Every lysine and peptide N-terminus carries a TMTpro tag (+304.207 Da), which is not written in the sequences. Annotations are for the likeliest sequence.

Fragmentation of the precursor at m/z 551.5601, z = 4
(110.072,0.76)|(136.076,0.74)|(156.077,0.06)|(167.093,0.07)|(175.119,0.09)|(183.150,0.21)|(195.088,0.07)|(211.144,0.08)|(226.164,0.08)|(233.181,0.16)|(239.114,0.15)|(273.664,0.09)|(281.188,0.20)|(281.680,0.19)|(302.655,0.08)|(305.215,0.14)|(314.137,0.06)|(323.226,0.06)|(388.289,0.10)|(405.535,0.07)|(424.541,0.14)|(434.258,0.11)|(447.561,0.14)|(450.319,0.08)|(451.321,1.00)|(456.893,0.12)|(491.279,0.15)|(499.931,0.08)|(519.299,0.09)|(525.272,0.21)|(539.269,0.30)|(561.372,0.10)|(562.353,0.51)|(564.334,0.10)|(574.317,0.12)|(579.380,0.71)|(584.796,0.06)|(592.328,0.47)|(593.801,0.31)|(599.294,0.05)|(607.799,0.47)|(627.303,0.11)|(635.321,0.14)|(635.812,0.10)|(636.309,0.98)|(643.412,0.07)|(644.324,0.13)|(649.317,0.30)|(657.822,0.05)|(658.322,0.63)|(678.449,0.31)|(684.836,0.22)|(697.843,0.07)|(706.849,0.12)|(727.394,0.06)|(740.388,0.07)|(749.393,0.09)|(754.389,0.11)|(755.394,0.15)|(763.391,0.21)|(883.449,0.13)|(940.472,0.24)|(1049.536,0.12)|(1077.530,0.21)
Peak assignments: 110.072 -> imm. H; 136.076 -> imm. Y; 167.093 -> int(GH-CO); 183.150 -> int(PI-CO); 195.088 -> int(GH); 211.144 -> int(PI); 226.164 -> y1 2+; 239.114 -> int(HT); 281.680 -> y2-NH3 2+; 305.215 -> cleaved tag; 405.535 -> b8 3+; 434.258 -> b1; 451.321 -> y1; 491.279 -> b2; 539.269 -> b7 2+; 561.372 -> y2-H2O; 562.353 -> y2-NH3; 564.334 -> a3; 574.317 -> b3-H2O; 579.380 -> y2; 592.328 -> b3; 607.799 -> b8 2+; 649.317 -> b9-H2O 2+; 658.322 -> b9 2+; 678.449 -> y3; 697.843 -> b10-H2O 2+; 706.849 -> b10 2+; 727.394 -> a4; 754.389 -> b11-H2O 2+; 755.394 -> b4; 763.391 -> b11 2+; 883.449 -> b5; 940.472 -> b6; 1049.536 -> a7; 1077.530 -> b7
Best candidate: EGTYQGHHTPIVQK, very strong, 99%
Elemental formula: C86[13C]14H157N23[15N]4O28
Error: +3.2 ppm
Bonds covered: 13 of 13
Order taken from the database: none

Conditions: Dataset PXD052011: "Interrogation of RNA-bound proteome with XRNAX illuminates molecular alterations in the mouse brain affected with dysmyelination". The specimen is from Mus musculus. Sample details: material: whole brain. Proteins were proteolysed with trypsin. Setup: Q Exactive HF-X, HCD.